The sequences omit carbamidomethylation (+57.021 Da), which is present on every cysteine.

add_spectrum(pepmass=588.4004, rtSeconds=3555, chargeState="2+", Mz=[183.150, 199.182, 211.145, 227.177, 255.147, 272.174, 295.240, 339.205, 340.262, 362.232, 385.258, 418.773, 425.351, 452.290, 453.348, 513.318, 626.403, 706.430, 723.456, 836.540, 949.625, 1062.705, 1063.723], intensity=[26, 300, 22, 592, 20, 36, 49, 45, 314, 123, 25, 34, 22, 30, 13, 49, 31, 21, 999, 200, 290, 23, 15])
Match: ILLLPLQLPR (99%)
Modifications: none
Calculated mass: 1174.7802 Da
Mass error: +5.2 ppm
Bond coverage: 8 of 9
Measured neutral mass: 1174.786 Da
Stretches of unproven order: P9-R10
Matched peaks: 183.150 is int LP-CO | 199.182 is a2 | 211.145 is int LP | 227.177 is b2 | 255.147 is y2-NH3 | 272.174 is y2 | 339.205 is int PLQ | 340.262 is b3 | 362.232 is y6++ | 385.258 is y3 | 418.773 is y7++ | 425.351 is a4 | 452.290 is int LPLQ | 453.348 is b4 | 513.318 is y4 | 626.403 is y5 | 706.430 is y6-NH3 | 723.456 is y6 | 836.540 is y7 | 949.625 is y8 | 1062.705 is y9

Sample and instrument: The sample was obtained from Homo sapiens. Note that fragmentation was by HCD.